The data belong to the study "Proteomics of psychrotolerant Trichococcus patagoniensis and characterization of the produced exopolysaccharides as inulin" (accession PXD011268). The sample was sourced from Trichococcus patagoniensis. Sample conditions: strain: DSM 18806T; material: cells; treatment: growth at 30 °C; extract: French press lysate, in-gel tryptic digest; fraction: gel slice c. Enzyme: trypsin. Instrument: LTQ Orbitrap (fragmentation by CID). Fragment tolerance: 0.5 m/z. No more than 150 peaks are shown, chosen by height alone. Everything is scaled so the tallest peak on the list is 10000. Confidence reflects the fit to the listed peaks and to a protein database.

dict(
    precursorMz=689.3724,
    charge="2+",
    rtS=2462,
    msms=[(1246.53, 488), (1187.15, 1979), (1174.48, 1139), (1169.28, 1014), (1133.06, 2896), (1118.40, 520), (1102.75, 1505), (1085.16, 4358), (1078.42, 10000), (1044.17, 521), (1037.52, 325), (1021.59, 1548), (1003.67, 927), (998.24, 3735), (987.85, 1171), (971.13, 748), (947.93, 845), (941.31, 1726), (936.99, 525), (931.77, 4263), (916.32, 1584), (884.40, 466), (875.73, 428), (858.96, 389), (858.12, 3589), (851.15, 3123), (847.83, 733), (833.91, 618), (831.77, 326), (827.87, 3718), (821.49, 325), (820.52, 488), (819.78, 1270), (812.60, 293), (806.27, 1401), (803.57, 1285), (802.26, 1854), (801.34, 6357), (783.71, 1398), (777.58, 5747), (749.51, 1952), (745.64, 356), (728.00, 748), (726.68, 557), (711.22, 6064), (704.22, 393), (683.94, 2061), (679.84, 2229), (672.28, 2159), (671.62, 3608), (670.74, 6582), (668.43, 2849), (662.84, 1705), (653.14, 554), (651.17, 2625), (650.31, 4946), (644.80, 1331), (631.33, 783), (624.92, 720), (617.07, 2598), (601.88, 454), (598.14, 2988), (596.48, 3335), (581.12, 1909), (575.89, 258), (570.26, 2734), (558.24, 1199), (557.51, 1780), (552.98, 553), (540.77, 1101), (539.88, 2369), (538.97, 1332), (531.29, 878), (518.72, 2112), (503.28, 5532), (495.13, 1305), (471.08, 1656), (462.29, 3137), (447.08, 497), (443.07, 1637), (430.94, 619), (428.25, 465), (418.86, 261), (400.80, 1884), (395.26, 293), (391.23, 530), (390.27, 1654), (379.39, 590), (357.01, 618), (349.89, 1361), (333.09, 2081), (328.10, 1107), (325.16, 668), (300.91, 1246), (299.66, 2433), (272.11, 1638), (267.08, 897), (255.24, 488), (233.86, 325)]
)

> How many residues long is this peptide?
12 amino acid residues.

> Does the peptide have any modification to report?
No reportable modification.

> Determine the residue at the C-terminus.
Arginine, i.e. R.

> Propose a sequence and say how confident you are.
WLGNSGLFINTR
Assignment confidence: 99%

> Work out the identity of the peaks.
390.27 → y3+
503.28 → y4+
650.31 → y5+
820.52 → y7+
1021.59 → y9+
1078.42 → y10+
539.88 → y10++
596.48 → y11++
357.01 → b3+
471.08 → b4+
558.24 → b5+
598.14 → b6-NH3+
272.11 → a2+
443.07 → a4+
391.23 → y3+ 13C
651.17 → y5+ 13C
821.49 → y7+ 13C

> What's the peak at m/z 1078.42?
Peak at m/z 1078.42, assigned y10+: the last 10 residues (GNSGLFINTR), charge 1+.

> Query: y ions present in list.
y3, y4, y5, y7, y9, y10 and y11.